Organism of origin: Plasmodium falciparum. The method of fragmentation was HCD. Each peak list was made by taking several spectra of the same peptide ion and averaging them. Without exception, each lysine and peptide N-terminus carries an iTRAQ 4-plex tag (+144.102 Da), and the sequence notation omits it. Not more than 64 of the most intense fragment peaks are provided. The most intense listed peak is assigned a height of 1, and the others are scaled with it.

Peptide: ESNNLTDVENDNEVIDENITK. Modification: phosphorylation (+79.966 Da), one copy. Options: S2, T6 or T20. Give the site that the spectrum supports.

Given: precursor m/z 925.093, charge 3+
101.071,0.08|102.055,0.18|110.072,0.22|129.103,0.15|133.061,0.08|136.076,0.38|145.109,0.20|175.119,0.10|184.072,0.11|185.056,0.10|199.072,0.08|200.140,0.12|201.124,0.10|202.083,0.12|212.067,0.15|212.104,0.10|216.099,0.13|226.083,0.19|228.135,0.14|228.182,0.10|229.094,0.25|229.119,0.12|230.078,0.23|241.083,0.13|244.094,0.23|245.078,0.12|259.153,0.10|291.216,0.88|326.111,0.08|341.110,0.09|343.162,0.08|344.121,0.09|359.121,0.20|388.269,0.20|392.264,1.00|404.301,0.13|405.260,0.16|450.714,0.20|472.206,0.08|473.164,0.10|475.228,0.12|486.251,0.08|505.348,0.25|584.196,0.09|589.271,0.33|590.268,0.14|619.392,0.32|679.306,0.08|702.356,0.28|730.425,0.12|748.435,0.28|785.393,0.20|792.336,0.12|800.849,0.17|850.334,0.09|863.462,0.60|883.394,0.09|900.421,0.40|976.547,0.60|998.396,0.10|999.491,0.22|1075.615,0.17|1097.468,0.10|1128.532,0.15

b3 at 475.228, b4 at 589.271 and b5 at 702.356: consistent with T6, not with S2. For y2 at 392.264, y6 at 863.462 and y7 at 976.547, T6 gives a match and placement on T20 gives none. It is on T6, making the peptide ESNNLT[+79.9663]DVENDNEVIDENITK.

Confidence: 0.99
Annotation: 291.216 = y1; 392.264 = y2; 505.348 = y3; 619.392 = y4; 748.435 = y5; 863.462 = y6; 976.547 = y7; 1075.615 = y8; 475.228 = b3; 589.271 = b4; 702.356 = b5; 998.396 = b7; 1097.468 = b8; 730.425 = y5-H2O; 785.393 = b6-H3PO4; 900.421 = b7-H3PO4; 999.491 = b8-H3PO4; 1128.532 = b9-H3PO4; 184.072 = int SN-H2O; 200.140 = int NL-CO; 201.124 = int VE-CO; 202.083 = int SN; 216.099 = int EN-CO; 226.083 = int EN-H2O; 228.135 = int NL; 229.094 = int NN; 229.119 = int VE; 230.078 = int ND; 244.094 = int EN; 245.078 = int DE; 341.110 = int END-H2O; 343.162 = int VEN; 344.121 = int NDN; 359.121 = int END; 472.206 = int IDEN; 473.164 = int ENDN; 102.055 = imm(E); 145.109 = whole tag; 590.268 = b4 isotope